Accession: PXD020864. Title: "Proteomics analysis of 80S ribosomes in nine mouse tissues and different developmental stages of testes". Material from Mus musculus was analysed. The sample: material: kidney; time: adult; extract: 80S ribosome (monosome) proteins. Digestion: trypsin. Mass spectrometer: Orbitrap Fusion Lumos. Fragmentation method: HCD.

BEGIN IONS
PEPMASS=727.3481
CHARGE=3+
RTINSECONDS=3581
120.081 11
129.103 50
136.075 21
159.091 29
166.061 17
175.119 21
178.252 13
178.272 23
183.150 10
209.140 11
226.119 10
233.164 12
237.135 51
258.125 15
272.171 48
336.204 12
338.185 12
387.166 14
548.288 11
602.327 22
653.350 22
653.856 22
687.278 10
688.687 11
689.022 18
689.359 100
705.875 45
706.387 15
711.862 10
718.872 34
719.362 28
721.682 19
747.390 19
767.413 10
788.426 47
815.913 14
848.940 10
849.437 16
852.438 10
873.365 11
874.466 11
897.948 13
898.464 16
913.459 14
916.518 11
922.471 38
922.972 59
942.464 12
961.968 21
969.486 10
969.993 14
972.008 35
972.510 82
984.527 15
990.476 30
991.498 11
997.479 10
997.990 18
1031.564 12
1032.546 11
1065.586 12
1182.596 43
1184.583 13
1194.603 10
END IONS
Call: WAEYHADIYDKVSGELQR (99%)
Formula: C98H142N26O31; Theoretical neutral mass: 2179.0334 Da; Precursor error: -5.0 ppm; Intensity explained: 31%; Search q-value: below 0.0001; Organism: Mus musculus
Matched peaks: imm(Y) = 136.075; imm(W) = 159.091; y1 = 175.119; b2 = 258.125; b3 = 387.166; y5 = 602.327; b5 = 687.278; y6 = 689.359; y12(2+) = 711.862; precursor-NH3(3+) = 721.682; y13(2+) = 747.390; y7 = 788.426; y14(2+) = 815.913; b7 = 873.365; y8 = 916.518; y16(2+) = 961.968; y17(2+) = 997.479; y17(2+) isotope = 997.990; y9 = 1031.564; y10 = 1194.603